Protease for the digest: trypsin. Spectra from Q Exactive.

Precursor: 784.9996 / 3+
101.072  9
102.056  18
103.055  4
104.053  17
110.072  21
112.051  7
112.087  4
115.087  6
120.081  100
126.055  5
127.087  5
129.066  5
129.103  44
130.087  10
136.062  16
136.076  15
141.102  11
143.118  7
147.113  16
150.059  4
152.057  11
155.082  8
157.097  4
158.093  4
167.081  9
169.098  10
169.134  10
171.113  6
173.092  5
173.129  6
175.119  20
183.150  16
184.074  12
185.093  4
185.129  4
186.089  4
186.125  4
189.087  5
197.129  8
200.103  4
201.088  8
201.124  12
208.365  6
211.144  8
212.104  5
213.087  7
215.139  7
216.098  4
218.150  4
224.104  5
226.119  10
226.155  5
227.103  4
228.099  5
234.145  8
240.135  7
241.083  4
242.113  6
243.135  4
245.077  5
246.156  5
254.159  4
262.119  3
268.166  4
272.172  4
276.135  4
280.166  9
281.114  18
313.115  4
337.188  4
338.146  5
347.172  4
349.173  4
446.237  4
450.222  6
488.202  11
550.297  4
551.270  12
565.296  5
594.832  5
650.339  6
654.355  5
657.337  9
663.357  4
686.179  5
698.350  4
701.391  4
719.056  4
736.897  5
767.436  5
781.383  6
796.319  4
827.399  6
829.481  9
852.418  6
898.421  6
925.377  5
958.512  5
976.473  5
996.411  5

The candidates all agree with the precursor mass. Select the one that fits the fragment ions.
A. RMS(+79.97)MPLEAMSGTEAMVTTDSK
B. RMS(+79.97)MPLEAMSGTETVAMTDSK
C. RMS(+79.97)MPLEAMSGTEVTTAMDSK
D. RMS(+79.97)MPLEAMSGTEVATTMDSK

(A)
Matched b and y ion counts: 12 for A, 8 for B, 7 for C and 7 for D.

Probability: 99%
Assignments: immonium E (102.06), immonium M (104.05), immonium R-NH3 (112.09), y1-H2O (129.10), y1-NH3 (130.09), y1 (147.11), y2 (234.15), y5²⁺ (276.14), y3 (349.17), y4 (450.22), y5 (551.27), y6 (650.34), b6-H3PO4 (698.35), y7 (781.38), b6 (796.32), b7-H3PO4 (827.40), y8 (852.42), b8-H3PO4 (898.42), b7 (925.38), b8 (996.41)